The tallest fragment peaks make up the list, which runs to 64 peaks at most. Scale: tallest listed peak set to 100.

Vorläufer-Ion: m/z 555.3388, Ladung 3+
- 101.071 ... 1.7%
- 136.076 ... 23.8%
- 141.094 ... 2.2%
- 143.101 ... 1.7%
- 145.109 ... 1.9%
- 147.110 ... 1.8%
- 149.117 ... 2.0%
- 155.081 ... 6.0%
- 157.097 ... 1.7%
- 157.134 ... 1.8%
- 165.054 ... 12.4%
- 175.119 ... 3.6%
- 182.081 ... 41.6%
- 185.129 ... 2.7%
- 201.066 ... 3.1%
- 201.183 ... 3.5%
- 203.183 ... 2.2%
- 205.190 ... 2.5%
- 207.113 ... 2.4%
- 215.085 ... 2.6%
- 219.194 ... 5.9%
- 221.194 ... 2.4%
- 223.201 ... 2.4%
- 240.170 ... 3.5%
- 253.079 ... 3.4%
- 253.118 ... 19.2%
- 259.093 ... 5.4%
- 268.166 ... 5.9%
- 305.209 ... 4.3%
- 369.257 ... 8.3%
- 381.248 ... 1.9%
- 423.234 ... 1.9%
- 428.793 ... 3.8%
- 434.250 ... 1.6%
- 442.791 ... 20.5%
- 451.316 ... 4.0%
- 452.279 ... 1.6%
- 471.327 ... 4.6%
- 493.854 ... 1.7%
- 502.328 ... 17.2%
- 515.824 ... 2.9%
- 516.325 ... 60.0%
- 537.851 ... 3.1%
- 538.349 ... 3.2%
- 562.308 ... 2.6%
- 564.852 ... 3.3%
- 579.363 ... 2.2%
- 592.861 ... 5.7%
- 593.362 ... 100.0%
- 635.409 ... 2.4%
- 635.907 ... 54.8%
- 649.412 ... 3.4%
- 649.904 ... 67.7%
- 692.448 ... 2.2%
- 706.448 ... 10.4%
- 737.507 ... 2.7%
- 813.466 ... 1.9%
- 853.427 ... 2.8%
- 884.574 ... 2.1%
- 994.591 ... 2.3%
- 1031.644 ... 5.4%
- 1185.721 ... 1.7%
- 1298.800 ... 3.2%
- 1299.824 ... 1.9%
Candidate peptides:
  [+304.2054]-K[+304.2054]FFPGLIAY [99%]
Mods: an iTRAQ 8-plex tag on the N-terminus and an iTRAQ 8-plex tag on K1
Theoretical neutral mass: 1662.9959 Da
Intensity explained: 67%
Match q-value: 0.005
Protein: Nucleoside diphosphate kinase (NDK2, B7G2S9)
Residues: 56-64
Organism: Phaeodactylum tricornutum
Neutral mass: 1662.995 Da
Cleavage: one end was not made by the enzyme
Fragment matches: [(136.08, "Y immonium"), (155.08, "internal-PG"), (157.13, "internal-IA-CO"), (182.08, "y1"), (185.13, "internal-IA"), (253.12, "y2"), (268.17, "internal-PGL"), (305.21, "intact tag"), (369.26, "b1++"), (381.25, "internal-PGLI"), (442.79, "b2++"), (516.33, "b3++"), (564.85, "b4++"), (593.36, "b5++"), (649.90, "b6++"), (706.45, "b7++"), (737.51, "b1"), (884.57, "b2"), (1031.64, "b3"), (1185.72, "b5"), (1298.80, "b6")]

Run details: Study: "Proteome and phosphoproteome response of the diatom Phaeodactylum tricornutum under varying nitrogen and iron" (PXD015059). Organism: Phaeodactylum tricornutum. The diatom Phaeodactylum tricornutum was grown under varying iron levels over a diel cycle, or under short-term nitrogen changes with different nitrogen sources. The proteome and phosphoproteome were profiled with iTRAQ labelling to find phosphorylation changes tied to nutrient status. The sample: material: cells. The sample was digested using trypsin. Instrument: LTQ Orbitrap Velos.